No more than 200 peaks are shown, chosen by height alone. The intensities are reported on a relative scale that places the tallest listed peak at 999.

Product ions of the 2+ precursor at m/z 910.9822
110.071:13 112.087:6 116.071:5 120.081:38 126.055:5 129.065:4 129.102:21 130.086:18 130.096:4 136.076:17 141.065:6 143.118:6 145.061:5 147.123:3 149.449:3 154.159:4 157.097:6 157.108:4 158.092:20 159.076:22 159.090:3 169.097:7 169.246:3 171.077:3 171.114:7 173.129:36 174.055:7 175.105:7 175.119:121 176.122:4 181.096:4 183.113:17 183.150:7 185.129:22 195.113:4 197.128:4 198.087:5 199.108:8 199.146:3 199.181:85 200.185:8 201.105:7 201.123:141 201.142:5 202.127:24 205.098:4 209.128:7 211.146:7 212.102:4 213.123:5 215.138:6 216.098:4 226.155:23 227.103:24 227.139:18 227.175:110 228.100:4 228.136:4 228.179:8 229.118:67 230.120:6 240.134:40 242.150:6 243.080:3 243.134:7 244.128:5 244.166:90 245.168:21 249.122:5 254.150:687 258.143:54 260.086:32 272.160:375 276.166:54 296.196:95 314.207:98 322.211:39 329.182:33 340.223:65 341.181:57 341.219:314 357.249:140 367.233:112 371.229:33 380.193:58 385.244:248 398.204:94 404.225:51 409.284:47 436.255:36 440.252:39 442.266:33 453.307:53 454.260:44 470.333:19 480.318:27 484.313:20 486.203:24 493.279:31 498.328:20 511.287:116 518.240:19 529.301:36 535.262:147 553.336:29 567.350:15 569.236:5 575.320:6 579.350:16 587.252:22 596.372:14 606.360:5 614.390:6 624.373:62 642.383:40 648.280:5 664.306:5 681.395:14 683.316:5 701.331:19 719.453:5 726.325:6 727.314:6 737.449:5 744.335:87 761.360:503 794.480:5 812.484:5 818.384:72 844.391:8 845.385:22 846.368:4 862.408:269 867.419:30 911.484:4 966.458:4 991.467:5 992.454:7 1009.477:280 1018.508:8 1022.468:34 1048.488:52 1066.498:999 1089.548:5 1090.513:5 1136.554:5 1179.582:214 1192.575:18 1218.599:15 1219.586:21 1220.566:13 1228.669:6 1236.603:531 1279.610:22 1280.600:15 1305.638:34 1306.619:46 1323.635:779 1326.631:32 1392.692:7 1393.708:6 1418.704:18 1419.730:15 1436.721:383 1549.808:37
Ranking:
#1 ASIILSGLGFTPEMQTR - near certain
Modifications: none
Monoisotopic mass: 1819.9502 Da
Precursor error: -0.2 ppm
Cleavages seen: 15 of 16
Observed mass: 1819.950 Da
Order not shown by the fragments: A1-S2
Explained peaks:
112.087: imm R-NH3
120.081: imm F
141.065: b2-H2O
143.118: internal GL-CO
145.061: internal SG
157.108: y1-H2O
158.092: y1-NH3
159.076: b2
171.114: internal GL
173.129: internal SI-CO
175.119: y1
176.122: y1 isotope
181.096: internal TP-H2O
183.113: internal SI-H2O
199.108: internal TP
199.181: internal II-CO
200.185: internal II-CO isotope
201.123: internal SI
202.127: internal SI isotope
205.098: internal GF
227.103: internal PE
227.175: internal II
228.136: internal GLG
228.179: internal II isotope
240.134: internal LSG-H2O
244.166: a3
245.168: a3 isotope
249.122: internal FT
254.150: b3-H2O
258.143: internal LSG
272.160: b3
276.166: y2
296.196: internal SII-H2O
314.207: internal SII
357.249: a4
367.233: b4-H2O
371.229: internal ILSG
385.244: b4
404.225: y3
470.333: a5
480.318: b5-H2O
486.203: internal PEMQ
498.328: b5
518.240: y4-NH3
535.262: y4
567.350: b6-H2O
587.252: internal PEMQT
614.390: a7
624.373: b7-H2O
642.383: b7
664.306: y5
737.449: b8-H2O
744.335: y6-NH3
761.360: y6
794.480: b9-H2O
812.484: b9
844.391: y7-H2O
845.385: y7-NH3
862.408: y7
991.467: y8-H2O
992.454: y8-NH3
1009.477: y8
1048.488: y9-H2O
1066.498: y9
1179.582: y10
1218.599: y11-H2O
1219.586: y11-NH3
1236.603: y11
1306.619: y12-NH3
1323.635: y12
1418.704: y13-H2O
1436.721: y13
1549.808: y14

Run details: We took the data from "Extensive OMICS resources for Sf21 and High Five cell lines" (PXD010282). Species listed for the study: Spodoptera frugiperda and Trichoplusia ni. Digestion was done with trypsin. The peak lists were processed by MaxQuant, which moves fragments of known charge to their 1+ m/z.